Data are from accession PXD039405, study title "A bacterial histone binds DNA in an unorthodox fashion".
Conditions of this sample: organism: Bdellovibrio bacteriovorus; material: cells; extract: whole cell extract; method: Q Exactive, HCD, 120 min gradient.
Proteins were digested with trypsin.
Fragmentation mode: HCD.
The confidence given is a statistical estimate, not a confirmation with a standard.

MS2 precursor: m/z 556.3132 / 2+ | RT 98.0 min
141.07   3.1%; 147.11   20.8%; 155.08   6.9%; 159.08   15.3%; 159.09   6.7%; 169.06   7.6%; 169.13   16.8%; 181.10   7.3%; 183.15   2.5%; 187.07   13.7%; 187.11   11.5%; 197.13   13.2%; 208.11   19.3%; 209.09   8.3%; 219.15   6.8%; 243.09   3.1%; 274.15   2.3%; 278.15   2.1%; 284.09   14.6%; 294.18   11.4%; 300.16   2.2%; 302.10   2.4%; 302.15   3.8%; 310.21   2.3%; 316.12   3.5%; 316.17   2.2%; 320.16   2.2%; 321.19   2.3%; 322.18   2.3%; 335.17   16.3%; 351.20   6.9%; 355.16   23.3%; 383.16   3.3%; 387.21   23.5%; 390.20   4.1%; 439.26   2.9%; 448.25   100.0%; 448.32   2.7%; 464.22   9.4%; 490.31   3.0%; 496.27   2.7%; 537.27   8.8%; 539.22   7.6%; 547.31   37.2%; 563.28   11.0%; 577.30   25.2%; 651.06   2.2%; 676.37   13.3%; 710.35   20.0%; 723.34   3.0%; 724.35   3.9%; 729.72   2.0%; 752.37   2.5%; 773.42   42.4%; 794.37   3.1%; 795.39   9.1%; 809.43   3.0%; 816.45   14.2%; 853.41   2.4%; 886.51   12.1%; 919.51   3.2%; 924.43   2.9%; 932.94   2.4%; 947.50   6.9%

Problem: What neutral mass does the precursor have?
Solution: Computed: 1110.612 Da. Method: (m/z − 1.00728) × 2.

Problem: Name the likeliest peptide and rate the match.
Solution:
1. QPLPVLEGMK (prob. 0.99)

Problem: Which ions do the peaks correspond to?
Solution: 773.42 -> y7, 547.31 -> precursor-H2O++, 577.30 -> y5, 387.21 -> y7++, 147.11 -> y1, 208.11 -> b2-H2O, 335.17 -> y3, 816.45 -> b8-H2O, 676.37 -> y6, 886.51 -> y8, 464.22 -> y4, 209.09 -> b2-NH3, 947.50 -> b9-H2O, 439.26 -> int PVLE, 496.27 -> int PVLEG, 310.21 -> int LPV, 321.19 -> b3-H2O, 322.18 -> b3-NH3, 300.16 -> int LEG, 278.15 -> y2
Looks chimeric with: EGDVFDPGFK (2+), giving 187.07 -> b2, 294.18 -> y2, 302.10 -> b3, 351.20 -> y3, 448.25 -> y4, 563.28 -> y5, 710.35 -> y6